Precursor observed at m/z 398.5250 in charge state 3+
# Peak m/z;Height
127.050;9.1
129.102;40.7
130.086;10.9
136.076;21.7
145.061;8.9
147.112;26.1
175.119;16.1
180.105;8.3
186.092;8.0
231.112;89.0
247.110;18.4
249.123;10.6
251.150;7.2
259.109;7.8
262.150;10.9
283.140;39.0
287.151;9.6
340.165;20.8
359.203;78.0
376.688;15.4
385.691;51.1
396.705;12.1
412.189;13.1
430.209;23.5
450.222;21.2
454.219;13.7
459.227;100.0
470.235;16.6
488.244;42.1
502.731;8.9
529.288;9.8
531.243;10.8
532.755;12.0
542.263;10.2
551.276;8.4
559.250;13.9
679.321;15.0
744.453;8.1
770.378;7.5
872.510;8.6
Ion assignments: 175.119 y1; 180.105 y3 2+; 249.123 a2; 259.109 b2-H2O; 262.150 y2; 283.140 internal N(-nh3)GK; 359.203 y3; 376.688 y7-H2O 2+; 385.691 y7 2+; 430.209 internal FN(-nh3)GK; 450.222 y8-H2O 2+; 459.227 y8 2+; 470.235 y4-H2O; 488.244 y4; 532.755 y9 2+; 770.378 y7
Peptide: EFFN(-nh3)GKEPSR
Conf.: likely
Observed mass: 1192.553 Da

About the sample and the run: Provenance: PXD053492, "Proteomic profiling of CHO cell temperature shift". Derived from Cricetulus griseus. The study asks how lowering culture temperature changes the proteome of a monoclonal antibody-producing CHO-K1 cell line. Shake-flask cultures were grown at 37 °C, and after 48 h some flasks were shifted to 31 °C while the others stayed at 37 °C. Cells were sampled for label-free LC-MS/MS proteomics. Sample details: strain: CHO-K1 (monoclonal antibody producing); material: cells; medium: SFM-II; treatment: 37 °C (no shift). Protease: trypsin. Spectra were acquired by HCD fragmentation; the instrument was Orbitrap Eclipse.